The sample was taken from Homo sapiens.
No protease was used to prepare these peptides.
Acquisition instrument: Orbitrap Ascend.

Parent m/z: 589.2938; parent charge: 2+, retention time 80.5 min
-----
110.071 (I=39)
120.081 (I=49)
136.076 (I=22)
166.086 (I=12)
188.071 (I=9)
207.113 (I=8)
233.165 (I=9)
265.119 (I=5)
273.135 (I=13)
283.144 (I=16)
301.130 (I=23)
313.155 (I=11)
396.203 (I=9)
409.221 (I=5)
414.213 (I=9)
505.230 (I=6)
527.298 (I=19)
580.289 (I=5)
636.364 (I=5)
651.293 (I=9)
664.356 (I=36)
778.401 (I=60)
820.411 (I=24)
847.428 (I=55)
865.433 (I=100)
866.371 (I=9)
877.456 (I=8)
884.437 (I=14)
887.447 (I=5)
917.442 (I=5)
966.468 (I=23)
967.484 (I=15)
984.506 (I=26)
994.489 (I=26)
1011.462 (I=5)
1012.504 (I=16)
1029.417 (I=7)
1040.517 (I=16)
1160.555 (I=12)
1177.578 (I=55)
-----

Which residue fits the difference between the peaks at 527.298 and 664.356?
The separation is 137.058, consistent with histidine (H) at residue mass 137.059.

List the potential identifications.
HYILHNSFF
Est. probability: 99%
Competing matches: none found

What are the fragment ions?
110.071,Imm-H
120.081,Imm-F
136.076,Imm-Y
166.086,y1+
273.135,a2+
301.130,b2+
313.155,y2+
396.203,b3-H2O+
414.213,b3+
527.298,b4+
580.289,precursor-H2O++
636.364,a5+
651.293,y5+
664.356,b5+
778.401,b6+
847.428,b7-H2O+
865.433,b7+
877.456,y7+
984.506,a8+
994.489,b8-H2O+
1012.504,b8+
1040.517,y8+
1177.578,precursor+

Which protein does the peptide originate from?
Protein mono-ADP-ribosyltransferase TIPARP (TIPARP, Q7Z3E1), residues 387 to 395.